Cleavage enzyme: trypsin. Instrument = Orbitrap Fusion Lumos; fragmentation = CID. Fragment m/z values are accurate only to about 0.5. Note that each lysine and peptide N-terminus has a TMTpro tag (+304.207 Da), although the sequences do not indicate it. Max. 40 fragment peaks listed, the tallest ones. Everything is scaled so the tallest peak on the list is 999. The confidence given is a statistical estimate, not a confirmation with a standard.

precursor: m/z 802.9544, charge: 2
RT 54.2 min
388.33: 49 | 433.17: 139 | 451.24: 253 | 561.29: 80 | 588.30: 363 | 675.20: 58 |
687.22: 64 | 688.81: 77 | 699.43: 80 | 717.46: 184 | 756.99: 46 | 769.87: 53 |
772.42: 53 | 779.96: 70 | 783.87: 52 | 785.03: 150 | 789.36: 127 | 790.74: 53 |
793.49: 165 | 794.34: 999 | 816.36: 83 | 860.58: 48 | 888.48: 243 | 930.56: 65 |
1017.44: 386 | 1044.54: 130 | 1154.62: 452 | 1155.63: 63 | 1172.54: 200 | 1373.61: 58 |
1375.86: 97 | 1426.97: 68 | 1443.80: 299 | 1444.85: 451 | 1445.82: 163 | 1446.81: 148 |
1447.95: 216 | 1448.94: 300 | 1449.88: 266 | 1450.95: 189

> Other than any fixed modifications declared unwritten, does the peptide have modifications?
No reportable modification.

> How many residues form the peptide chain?
Length: 8 residues.

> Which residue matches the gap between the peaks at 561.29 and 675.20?
The gap amounts to 113.91; the matching residue is asparagine (N) at residue mass 114.04.

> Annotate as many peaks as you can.
451.24 -> y1, 588.30 -> y2, 717.46 -> y3, 816.36 -> y4, 930.56 -> y5, 1044.54 -> y6, 1172.54 -> y7, 433.17 -> b1, 561.29 -> b2, 675.20 -> b3, 789.36 -> b4, 888.48 -> b5, 1017.44 -> b6, 1154.62 -> b7, 699.43 -> y3-H2O, 772.42 -> b4-NH3, 860.58 -> a5

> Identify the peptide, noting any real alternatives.
1. QQNNVEHK [0.99]

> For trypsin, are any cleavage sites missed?
None present.